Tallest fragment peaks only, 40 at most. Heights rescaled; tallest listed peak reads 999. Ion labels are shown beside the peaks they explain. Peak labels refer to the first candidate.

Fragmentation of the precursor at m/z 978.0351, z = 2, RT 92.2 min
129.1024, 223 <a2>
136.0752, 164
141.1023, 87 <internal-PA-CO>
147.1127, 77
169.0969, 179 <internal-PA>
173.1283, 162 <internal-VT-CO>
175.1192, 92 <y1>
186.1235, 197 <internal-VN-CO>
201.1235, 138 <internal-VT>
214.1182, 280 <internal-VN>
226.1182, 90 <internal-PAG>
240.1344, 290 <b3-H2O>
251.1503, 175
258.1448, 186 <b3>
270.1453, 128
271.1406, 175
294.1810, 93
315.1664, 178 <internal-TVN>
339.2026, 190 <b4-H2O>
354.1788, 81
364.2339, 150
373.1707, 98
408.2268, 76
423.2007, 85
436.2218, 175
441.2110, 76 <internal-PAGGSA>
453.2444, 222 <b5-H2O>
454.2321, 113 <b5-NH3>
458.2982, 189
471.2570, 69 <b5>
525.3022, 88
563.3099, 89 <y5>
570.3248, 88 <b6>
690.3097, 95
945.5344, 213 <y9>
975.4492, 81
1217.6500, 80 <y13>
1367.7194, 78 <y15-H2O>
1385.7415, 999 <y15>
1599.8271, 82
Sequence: GVTVNVPAGGSAPVSVSSTLR
Reliability: 90%
Mass error: +3.7 ppm
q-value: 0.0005
Protein's organism: Proteus mirabilis
Precursor neutral mass: 1954.056 Da

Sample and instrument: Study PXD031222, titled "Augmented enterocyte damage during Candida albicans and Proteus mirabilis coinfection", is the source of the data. Species in the dataset: Candida albicans and Proteus mirabilis HI4320. Conditions of this sample: strain: HI4320; medium: KBM cell culture medium; treatment: none (unconditioned medium); time: 5 h. Cleaved with trypsin. Source instrument: Q Exactive HF.